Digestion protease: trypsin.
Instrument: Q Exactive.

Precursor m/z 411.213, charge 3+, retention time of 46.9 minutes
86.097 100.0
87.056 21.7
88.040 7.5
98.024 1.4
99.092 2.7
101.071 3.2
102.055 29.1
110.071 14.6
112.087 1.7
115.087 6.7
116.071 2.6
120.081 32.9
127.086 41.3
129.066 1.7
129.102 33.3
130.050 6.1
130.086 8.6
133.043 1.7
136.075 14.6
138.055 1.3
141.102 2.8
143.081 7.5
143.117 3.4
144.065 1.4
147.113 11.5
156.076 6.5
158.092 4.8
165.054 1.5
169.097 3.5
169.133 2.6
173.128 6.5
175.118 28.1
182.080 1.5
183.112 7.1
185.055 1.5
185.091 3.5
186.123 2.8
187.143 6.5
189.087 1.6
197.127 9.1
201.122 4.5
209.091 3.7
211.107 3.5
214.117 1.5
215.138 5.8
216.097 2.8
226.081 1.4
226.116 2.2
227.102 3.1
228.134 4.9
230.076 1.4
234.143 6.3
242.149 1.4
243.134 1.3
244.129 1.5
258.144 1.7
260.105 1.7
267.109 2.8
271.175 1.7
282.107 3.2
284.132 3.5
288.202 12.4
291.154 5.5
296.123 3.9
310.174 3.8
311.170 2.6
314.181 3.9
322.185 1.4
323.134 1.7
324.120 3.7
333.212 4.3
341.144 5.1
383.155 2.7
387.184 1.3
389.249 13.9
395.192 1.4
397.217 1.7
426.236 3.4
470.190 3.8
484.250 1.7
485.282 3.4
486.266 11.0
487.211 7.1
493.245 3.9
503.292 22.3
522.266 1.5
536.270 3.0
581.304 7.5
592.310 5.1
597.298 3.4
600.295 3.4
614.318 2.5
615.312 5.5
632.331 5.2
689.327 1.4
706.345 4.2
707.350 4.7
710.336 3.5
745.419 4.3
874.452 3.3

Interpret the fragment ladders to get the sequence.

With a charge of 3+, the precursor at m/z 411.213 amounts to 1230.617 Da as a neutral molecule.

y ladder, read from the C-terminal end, beginning with water plus a proton (19.018):
y1 175.118: +156.100 = R
y2 288.202: +113.084 = L/I
y3 389.249: +101.047 = T
y4 503.292: +114.043 = N
y5 632.331: +129.039 = E
y6 745.419: +113.088 = L/I
y7 874.452: +129.033 = E
The last y ion falls 357.17 short of MH+, which corresponds to residues not identified by this step

b series (read from the N-terminus; start 1.007, a proton):
b2 230.076: +229.069 = tentatively D + N, order unknown
b4 487.211: +257.135 = tentatively A + W, or E + K, or R + T, order unknown
b5 600.295: +113.084 = L/I

b 230.076 plus y 874.452 differs from the neutral mass plus two protons by 128.10 = K

Result: [229.069 Da]KELENTLR, incomplete where a mass is shown. Mass does not tell L from I, so L stands for either.

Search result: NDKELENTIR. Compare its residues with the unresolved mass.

229.069 Da is ND, whose residues add up to 229.070.
The whole peptide comes to 1230.620 Da, against 1230.617 measured.

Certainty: almost certain, 99%
Annotated peaks: y_1 at 175.12, y_2 at 288.20, y_3 at 389.25, y_4 at 503.29, y_5 at 632.33, y_6 at 745.42, y_7 at 874.45, b_2 at 230.08, b_4 at 487.21, b_5 at 600.30, y_1-NH3 at 158.09, y_2-NH3 at 271.18, y_3-H2O 2+ at 186.12, y_4-H2O at 485.28, y_4-NH3 at 486.27, y_5-H2O at 614.32, y_5-NH3 at 615.31, b_3-NH3 at 341.14, b_4-NH3 at 470.19, a_1 at 87.06, immonium L/I at 86.10, immonium D at 88.04, immonium E at 102.06, immonium R-NH3 at 112.09